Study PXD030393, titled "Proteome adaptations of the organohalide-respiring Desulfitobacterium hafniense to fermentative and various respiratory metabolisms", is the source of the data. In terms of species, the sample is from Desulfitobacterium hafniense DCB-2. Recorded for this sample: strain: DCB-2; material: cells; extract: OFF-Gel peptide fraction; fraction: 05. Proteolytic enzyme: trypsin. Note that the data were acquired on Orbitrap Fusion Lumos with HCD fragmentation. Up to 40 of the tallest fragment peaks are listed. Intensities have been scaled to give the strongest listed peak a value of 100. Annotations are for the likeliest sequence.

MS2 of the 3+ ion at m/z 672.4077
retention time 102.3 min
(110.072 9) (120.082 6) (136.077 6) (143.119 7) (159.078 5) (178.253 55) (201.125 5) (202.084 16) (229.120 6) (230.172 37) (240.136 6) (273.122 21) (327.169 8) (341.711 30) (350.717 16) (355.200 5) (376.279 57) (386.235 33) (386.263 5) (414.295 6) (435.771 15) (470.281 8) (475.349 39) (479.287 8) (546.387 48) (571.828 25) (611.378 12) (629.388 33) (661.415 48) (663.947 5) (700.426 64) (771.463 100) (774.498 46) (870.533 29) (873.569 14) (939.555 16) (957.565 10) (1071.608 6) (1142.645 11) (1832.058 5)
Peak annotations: {"376.279": "y1 +K(tmt)", "475.349": "y2 +V", "546.387": "y3 +A", "661.415": "y4 +D", "774.498": "y5 +I", "873.569": "y6 +V", "414.295": "b2 +(tmt)-AL", "629.388": "b5 +GGT", "700.426": "b6 +A", "771.463": "b7 +A", "870.533": "b8 +V", "957.565": "b9 +S", "1071.608": "b10 +N", "1142.645": "b11 +A", "611.378": "b5-H2O", "939.555": "b9-H2O", "159.078": "GT internal", "201.125": "ID-CO internal", "202.084": "SN internal", "229.120": "ID internal", "273.122": "SNA internal", "230.172": "intact tag"}
Sequence: (tmt)-ALGGTAAVSNAVIDAVK(tmt), probability 0.99
Theoretical neutral mass: 2014.1828 Da | Bonds covered: 13 of 16 | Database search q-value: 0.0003 | Cleavage: one end was not made by the enzyme | Order not fixed by the main ion series: A1-L2, G3-T5